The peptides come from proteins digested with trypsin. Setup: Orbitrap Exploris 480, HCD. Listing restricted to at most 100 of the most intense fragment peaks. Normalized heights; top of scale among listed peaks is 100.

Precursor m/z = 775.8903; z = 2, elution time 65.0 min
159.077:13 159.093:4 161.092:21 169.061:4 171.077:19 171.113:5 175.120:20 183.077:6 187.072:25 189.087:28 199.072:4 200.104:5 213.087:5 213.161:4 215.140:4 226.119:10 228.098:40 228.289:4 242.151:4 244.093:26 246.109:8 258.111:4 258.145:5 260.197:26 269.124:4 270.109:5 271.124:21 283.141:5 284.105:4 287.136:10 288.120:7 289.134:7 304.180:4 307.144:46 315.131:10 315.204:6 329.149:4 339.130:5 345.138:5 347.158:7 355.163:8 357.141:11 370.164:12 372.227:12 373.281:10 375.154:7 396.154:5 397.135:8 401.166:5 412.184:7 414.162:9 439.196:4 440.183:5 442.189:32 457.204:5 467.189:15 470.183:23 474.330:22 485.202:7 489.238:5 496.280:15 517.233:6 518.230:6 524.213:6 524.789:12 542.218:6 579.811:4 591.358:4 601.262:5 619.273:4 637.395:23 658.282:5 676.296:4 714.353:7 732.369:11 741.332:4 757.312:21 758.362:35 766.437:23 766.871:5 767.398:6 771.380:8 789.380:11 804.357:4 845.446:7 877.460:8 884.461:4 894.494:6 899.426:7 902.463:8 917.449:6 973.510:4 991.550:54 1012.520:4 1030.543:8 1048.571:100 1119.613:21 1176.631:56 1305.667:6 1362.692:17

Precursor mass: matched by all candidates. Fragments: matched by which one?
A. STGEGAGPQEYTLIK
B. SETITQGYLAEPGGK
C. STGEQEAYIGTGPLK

The answer is A.

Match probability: 99%
Interpreted peaks: 159.077 int. TG, 161.092 a2, 169.061 int. GE-18, 171.077 b2-18, 187.072 int. GE, 189.087 b2, 215.140 int. TL, 226.119 int. PQ, 228.098 b3-18, 244.093 int. GEG, 246.109 b3, 258.111 int. QE, 260.197 y2, 270.109 int. TGE-18, 283.141 int. GPQ, 288.120 int. TGE, 315.131 int. GEGA, 347.158 a4, 355.163 int. PQE, 357.141 b4-18, 373.281 y3, 375.154 b4, 412.184 int. GPQE, 414.162 b5-18, 474.330 y4, 485.202 b6-18, 496.280 y8^2, 518.230 int. PQEY, 524.789 y9^2, 542.218 b7-18, 579.811 y11-18^2, 619.273 int. PQEYT, 637.395 y5, 732.369 y14^2, 766.437 y6, 894.494 y7, 991.550 y8, 1048.571 y9, 1119.613 y10, 1176.631 y11, 1305.667 y12, 1362.692 y13